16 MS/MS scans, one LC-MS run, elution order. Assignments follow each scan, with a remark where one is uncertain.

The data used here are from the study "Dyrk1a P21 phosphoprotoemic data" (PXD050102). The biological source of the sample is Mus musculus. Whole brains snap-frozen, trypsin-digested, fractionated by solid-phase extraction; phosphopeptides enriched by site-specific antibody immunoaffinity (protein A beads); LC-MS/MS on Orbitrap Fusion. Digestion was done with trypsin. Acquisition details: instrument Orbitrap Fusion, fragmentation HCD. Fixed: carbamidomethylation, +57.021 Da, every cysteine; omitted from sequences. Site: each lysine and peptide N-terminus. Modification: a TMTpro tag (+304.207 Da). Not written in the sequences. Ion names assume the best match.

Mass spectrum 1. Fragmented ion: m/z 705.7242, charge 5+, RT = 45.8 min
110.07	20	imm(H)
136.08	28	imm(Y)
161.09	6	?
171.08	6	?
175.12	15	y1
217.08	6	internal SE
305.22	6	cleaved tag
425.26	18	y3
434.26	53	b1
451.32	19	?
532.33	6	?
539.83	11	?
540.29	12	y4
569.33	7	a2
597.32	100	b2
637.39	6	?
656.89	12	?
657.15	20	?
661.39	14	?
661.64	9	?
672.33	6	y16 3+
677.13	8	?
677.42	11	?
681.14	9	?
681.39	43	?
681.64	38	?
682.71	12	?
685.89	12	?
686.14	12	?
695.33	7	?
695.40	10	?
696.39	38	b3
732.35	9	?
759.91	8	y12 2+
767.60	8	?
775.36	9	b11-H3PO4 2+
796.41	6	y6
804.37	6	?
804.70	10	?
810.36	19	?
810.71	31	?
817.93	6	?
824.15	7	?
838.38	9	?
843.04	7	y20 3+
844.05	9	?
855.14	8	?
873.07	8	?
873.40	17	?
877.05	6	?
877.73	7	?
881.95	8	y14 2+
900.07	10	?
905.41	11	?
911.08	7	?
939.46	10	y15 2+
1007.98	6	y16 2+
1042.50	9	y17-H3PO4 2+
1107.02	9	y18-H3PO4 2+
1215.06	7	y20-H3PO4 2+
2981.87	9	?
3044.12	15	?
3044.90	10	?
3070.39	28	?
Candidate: EYVNSTSEES(+79.97)HDEDEIRPVQQQDLHR
Posterior probability: 0.95
Next best: none
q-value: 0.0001

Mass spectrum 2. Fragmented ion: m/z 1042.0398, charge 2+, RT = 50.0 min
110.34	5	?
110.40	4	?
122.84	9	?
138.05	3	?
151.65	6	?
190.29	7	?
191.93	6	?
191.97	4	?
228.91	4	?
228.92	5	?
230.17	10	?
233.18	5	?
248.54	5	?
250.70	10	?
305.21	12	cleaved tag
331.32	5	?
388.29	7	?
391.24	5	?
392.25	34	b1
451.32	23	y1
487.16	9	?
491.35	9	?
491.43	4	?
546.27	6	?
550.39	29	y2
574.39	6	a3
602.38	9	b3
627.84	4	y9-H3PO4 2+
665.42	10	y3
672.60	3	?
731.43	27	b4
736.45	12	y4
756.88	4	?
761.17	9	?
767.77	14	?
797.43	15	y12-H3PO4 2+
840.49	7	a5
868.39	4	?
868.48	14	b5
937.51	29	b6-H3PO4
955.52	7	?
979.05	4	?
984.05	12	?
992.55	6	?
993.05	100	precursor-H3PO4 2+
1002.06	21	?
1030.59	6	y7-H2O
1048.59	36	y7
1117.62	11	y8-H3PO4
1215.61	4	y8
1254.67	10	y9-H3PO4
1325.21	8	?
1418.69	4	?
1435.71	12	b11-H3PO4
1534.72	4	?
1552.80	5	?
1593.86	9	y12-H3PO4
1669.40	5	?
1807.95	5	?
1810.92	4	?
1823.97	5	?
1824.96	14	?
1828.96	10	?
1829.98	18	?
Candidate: SPLEHS(+79.97)PSQADVK
Posterior probability: 0.95
Next best: none
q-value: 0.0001

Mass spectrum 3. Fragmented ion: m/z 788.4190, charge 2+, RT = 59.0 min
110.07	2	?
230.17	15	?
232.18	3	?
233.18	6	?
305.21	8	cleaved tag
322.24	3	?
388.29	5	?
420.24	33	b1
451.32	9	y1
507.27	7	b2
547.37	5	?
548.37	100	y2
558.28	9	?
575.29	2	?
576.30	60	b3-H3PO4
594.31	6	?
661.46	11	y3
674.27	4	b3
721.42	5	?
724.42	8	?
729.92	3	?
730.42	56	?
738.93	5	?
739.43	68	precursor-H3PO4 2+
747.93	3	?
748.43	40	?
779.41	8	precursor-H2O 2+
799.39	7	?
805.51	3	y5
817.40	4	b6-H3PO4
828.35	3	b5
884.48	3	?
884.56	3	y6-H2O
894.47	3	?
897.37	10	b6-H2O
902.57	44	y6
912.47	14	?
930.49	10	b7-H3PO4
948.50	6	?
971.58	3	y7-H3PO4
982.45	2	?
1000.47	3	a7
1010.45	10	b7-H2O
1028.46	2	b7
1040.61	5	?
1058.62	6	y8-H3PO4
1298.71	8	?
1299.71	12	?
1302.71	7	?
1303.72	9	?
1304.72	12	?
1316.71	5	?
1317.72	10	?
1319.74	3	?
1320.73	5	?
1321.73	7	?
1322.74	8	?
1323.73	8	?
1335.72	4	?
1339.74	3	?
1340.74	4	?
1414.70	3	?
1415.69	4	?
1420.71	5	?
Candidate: DSS(+79.97)PGSLPK
Posterior probability: 0.99
Next best: none
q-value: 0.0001

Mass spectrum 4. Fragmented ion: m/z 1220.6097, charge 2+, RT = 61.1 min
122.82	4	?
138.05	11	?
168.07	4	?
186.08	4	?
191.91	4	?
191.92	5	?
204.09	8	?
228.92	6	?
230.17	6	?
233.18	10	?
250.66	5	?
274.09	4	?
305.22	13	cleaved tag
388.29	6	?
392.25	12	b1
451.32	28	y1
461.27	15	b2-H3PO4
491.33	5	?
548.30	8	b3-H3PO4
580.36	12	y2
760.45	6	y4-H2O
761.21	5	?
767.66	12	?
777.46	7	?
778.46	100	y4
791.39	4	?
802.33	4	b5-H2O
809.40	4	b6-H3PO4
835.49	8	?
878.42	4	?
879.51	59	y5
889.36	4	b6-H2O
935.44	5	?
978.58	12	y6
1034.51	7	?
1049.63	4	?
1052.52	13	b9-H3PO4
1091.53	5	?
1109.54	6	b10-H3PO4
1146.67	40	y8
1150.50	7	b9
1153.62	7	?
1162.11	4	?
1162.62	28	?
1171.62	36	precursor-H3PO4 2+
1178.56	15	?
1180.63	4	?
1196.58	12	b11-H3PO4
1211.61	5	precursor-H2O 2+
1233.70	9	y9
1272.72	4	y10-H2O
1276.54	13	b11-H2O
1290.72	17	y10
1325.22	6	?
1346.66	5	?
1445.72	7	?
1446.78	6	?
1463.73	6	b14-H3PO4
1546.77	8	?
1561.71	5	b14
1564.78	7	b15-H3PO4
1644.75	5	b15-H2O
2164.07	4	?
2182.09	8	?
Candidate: SS(+79.97)SSSSSGVGSPAVTPTEK
Posterior probability: 0.45
Next best: SSS(+79.97)SSSSGVGSPAVTPTEK - 0.30; SSSS(+79.97)SSSGVGSPAVTPTEK - 0.15; SSSSS(+79.97)SSGVGSPAVTPTEK - 0.05

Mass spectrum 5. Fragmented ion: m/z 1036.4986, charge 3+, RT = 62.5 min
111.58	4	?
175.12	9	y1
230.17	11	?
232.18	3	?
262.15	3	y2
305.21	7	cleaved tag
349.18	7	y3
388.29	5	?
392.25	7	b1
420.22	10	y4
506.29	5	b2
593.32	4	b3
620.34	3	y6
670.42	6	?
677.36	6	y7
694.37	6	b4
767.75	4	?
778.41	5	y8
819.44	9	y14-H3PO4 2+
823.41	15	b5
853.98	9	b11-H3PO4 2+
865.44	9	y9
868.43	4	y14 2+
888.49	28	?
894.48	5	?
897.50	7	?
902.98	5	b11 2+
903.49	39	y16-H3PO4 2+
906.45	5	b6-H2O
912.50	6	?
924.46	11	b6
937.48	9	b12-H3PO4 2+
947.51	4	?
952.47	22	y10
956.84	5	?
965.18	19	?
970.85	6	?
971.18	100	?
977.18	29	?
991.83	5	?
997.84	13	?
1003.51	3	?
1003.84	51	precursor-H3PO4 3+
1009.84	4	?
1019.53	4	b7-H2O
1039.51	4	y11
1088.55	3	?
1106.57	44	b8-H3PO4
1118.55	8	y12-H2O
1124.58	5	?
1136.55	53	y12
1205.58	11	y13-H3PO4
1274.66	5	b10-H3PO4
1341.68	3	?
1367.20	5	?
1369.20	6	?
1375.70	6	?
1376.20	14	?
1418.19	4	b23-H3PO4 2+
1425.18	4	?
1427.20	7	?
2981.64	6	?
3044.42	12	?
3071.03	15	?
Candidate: SNSTETLS(+79.97)PAKS(+79.97)PSSSTGSIASSR
Posterior probability: 0.98
Next best: none
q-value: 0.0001

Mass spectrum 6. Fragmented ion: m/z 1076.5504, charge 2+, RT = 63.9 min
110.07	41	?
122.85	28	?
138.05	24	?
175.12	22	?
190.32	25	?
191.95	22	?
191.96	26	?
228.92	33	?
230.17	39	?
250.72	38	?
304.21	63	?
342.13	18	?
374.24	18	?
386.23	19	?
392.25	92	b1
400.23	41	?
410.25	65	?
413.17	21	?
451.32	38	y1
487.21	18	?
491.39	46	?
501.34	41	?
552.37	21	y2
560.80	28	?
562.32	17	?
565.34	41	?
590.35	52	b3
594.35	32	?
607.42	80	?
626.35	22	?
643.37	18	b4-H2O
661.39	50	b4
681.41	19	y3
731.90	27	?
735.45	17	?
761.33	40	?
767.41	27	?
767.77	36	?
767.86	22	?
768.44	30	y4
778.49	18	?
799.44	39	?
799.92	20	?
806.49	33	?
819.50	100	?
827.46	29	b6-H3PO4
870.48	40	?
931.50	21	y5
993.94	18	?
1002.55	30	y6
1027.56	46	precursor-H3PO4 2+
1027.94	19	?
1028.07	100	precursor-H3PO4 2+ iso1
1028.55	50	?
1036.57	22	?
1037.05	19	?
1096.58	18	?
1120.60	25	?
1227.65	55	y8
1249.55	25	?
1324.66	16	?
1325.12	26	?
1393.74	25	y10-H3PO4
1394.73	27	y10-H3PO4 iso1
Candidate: SPTAPS(+79.97)PQAYSETK
Posterior probability: 0.99
Next best: none
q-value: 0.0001

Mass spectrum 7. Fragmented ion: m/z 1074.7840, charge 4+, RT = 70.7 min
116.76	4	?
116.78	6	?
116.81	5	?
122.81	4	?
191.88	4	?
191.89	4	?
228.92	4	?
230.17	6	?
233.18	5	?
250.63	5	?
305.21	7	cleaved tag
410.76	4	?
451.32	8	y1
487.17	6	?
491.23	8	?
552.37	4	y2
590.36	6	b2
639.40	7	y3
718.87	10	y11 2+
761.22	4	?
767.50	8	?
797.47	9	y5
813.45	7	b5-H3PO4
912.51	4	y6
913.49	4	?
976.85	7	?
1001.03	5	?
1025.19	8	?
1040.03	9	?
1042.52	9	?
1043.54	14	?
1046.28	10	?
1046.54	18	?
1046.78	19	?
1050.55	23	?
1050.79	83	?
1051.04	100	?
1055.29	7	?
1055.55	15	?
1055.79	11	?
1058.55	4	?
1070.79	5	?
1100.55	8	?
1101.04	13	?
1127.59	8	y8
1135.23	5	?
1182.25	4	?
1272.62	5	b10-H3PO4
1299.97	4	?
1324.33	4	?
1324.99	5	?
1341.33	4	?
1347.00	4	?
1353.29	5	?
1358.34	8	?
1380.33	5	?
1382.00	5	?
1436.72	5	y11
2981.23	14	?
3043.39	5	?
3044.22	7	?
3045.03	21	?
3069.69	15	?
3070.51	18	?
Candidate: ERPGS(+79.97)TGEGDLVSLRENDMKPPDNTDSASTK
Posterior probability: 0.45
Next best: ERPGSTGEGDLVS(+79.97)LRENDMKPPDNTDSASTK - 0.25; ERPGST(+79.97)GEGDLVSLRENDMKPPDNTDSASTK - 0.15

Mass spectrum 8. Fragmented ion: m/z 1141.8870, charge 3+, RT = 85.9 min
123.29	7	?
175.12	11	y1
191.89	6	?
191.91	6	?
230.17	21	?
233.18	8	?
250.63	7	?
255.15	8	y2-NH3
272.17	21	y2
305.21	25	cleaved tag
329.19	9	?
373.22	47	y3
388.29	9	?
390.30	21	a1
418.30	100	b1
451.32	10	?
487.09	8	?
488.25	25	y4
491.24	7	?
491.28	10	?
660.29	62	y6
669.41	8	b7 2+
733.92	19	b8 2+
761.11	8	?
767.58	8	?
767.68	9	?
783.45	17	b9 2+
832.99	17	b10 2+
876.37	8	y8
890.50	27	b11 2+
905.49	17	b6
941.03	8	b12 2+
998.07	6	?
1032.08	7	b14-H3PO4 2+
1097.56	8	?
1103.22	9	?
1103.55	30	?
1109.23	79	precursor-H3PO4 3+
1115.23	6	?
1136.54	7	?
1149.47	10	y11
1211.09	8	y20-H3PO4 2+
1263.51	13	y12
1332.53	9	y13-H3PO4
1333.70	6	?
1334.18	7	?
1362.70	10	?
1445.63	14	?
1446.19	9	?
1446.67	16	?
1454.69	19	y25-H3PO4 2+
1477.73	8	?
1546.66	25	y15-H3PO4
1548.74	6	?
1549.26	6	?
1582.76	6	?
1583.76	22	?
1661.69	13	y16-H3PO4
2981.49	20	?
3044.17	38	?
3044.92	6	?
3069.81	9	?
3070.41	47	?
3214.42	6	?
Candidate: LPSSTDKEVVDTLS(+79.97)NGSETDGDDTPR
Posterior probability: 0.99
Next best: none
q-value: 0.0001

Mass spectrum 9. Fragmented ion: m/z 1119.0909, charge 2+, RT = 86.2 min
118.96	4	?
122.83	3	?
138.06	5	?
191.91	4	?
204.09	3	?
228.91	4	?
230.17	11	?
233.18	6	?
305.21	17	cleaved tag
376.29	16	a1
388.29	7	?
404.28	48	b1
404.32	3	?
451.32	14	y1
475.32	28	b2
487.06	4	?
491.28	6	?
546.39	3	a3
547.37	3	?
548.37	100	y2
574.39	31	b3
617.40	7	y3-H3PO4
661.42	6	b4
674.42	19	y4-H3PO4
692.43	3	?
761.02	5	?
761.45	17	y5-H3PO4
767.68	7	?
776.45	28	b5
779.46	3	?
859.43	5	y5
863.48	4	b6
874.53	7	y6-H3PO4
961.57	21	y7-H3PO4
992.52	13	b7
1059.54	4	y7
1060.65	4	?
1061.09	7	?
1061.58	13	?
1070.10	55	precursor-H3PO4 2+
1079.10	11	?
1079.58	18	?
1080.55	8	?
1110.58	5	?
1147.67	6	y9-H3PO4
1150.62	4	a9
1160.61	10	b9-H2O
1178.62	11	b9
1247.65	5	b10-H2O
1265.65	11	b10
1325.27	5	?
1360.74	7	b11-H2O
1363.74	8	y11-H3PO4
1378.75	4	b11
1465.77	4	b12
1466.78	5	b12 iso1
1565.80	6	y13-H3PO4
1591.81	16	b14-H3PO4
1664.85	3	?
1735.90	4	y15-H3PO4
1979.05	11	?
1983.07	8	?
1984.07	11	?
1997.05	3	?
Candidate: VAVSDSESVSLSGS(+79.97)PK
Posterior probability: 0.99
Next best: none
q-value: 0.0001

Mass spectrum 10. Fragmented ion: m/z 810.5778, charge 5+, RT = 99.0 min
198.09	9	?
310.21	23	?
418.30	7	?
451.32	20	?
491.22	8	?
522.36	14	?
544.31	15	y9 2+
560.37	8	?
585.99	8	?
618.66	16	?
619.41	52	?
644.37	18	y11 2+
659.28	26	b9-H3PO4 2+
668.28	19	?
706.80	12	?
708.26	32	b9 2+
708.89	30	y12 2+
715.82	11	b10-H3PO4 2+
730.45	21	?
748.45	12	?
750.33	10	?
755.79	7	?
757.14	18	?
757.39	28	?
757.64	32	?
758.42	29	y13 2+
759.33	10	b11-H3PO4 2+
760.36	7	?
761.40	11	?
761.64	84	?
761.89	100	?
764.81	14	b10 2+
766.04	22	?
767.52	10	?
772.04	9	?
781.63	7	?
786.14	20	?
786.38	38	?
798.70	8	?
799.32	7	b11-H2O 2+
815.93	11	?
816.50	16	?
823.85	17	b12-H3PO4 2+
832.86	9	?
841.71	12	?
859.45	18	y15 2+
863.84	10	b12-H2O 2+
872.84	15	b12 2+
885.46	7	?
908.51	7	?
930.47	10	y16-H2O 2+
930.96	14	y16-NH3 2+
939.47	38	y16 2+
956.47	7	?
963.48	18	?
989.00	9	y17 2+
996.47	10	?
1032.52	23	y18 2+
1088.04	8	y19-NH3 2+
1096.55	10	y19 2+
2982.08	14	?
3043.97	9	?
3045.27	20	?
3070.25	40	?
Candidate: RGS(+79.97)DAS(+79.97)DFDISEIQSVCSDVETVPQTHRPVPR
Posterior probability: 0.90
Next best: none

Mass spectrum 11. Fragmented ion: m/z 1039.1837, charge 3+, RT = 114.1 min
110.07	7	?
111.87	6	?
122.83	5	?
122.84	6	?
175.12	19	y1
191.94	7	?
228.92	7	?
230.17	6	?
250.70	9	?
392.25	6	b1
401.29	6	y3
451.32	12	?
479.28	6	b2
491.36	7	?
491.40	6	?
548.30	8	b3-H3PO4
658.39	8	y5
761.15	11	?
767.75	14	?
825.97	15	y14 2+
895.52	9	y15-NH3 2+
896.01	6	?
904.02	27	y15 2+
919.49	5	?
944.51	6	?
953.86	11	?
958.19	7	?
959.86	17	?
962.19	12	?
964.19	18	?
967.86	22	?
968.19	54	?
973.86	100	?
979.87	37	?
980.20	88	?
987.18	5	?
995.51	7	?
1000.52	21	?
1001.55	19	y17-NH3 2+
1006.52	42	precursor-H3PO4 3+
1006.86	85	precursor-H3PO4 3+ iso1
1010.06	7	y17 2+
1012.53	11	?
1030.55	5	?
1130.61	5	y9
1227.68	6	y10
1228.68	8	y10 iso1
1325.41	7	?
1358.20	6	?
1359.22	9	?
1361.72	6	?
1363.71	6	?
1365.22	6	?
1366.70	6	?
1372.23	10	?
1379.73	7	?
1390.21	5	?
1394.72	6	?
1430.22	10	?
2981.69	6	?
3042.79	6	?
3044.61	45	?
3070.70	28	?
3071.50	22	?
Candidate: SSS(+79.97)LGNS(+79.97)PDRGPLRPFVPEQELLR
Posterior probability: 0.80
Next best: SS(+79.97)SLGNS(+79.97)PDRGPLRPFVPEQELLR - 0.05

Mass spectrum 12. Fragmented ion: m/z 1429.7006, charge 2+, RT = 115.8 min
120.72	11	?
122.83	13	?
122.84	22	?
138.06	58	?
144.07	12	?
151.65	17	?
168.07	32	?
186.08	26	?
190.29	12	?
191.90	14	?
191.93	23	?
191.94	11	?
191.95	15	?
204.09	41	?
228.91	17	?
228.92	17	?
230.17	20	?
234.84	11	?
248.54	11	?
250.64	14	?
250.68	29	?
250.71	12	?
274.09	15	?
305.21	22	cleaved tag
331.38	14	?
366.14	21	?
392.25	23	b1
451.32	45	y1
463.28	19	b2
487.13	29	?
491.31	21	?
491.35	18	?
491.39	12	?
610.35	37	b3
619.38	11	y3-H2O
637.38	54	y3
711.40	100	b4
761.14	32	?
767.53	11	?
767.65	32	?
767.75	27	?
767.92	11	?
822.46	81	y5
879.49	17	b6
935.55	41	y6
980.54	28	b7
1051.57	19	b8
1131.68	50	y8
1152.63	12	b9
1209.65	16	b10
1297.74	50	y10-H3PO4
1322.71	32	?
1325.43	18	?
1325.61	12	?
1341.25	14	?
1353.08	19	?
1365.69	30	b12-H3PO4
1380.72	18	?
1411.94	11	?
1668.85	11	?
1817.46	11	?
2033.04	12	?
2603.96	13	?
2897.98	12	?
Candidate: SAFTPATATGSS(+79.97)PS(+79.97)PVLGQGEK
Posterior probability: 0.90
Next best: SAFTPATATGS(+79.97)SPS(+79.97)PVLGQGEK - 0.10

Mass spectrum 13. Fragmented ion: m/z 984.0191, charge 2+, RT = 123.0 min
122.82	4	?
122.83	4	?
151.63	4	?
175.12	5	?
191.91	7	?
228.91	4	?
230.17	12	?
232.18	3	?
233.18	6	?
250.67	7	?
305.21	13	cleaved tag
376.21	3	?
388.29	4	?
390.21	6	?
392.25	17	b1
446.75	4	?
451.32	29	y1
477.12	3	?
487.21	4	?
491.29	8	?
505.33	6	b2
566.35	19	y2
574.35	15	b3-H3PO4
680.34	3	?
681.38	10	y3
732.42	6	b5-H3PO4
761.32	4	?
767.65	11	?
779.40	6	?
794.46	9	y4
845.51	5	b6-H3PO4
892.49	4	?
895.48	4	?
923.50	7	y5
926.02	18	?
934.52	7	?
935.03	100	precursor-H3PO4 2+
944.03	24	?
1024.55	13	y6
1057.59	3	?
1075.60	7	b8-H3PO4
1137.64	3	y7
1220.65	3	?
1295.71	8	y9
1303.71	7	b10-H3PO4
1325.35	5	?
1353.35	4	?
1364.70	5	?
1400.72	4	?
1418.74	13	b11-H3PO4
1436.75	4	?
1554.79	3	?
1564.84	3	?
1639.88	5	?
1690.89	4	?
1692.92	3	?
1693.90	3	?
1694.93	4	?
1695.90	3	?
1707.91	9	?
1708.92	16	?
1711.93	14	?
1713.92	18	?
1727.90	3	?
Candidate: SLS(+79.97)GTLTELDDK
Posterior probability: 0.98
Next best: none
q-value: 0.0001

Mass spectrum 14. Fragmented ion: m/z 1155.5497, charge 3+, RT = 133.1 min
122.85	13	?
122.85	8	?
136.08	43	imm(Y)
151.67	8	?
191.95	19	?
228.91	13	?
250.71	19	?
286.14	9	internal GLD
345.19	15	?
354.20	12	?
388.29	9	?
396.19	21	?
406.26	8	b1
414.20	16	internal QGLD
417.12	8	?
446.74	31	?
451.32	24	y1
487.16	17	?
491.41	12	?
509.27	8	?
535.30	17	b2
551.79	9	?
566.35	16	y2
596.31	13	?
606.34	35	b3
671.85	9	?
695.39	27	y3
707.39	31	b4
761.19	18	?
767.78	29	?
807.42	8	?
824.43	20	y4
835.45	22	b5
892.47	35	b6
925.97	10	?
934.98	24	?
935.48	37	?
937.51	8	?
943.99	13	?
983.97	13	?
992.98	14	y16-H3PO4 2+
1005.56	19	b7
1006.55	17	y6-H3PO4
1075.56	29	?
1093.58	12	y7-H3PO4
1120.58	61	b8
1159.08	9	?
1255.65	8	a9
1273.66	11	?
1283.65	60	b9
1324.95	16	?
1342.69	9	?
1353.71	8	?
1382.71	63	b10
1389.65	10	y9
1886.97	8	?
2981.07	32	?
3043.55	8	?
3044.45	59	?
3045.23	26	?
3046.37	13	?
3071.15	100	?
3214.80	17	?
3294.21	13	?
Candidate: TEATQGLDYVPSAGTIS(+79.97)PTSS(+79.97)LEEDK
Posterior probability: 0.75
Next best: TEATQGLDYVPS(+79.97)AGTISPTSS(+79.97)LEEDK - 0.10; TEATQGLDYVPSAGT(+79.97)ISPTSS(+79.97)LEEDK - 0.05; TEATQGLDYVPSAGTIS(+79.97)PTS(+79.97)SLEEDK - 0.05

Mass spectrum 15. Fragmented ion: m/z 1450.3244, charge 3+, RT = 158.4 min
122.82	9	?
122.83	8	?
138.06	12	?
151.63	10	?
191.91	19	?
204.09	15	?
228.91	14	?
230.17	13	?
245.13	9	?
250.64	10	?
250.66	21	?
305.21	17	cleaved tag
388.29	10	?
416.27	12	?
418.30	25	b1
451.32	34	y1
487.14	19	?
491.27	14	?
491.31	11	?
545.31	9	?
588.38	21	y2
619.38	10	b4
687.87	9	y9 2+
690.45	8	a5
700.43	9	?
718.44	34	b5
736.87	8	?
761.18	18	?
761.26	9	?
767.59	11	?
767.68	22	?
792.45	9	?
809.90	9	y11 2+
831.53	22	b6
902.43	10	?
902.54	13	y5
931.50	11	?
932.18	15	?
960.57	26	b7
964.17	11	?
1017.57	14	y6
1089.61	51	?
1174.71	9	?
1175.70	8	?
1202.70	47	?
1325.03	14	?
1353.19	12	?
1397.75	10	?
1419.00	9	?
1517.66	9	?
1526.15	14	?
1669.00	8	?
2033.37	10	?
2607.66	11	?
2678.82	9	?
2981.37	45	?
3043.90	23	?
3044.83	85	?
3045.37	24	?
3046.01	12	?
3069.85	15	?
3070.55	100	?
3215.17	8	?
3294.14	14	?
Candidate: LGGSVLEQIPFLQNCEDEDS(+79.97)DEDDELDSVQHK
Posterior probability: 0.90
Next best: none
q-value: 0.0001

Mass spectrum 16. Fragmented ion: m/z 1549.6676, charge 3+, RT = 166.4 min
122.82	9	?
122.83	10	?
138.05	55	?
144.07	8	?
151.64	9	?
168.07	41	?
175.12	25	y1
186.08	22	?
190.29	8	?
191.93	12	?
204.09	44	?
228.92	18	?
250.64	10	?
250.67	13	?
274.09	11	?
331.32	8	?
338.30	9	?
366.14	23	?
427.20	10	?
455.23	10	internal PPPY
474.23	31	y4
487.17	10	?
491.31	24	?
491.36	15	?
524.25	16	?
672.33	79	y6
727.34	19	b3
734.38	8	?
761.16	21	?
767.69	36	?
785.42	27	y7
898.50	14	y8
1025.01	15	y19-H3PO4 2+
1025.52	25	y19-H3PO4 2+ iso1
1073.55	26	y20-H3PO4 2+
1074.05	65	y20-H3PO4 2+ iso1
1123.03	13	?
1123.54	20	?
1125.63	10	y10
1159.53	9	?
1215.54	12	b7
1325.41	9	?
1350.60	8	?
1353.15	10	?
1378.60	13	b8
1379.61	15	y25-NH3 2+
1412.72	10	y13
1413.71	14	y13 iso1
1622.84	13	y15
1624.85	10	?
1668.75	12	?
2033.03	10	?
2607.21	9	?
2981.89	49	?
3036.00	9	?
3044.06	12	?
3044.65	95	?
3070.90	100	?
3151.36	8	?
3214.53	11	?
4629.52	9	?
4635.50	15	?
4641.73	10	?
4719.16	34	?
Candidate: DCFPYNNYPDS(+79.97)DDDTEAPPPYS(+79.97)PIGDDVQLLPTPSDR
Posterior probability: 0.65
Next best: DCFPYNNYPDSDDDT(+79.97)EAPPPYS(+79.97)PIGDDVQLLPTPSDR - 0.20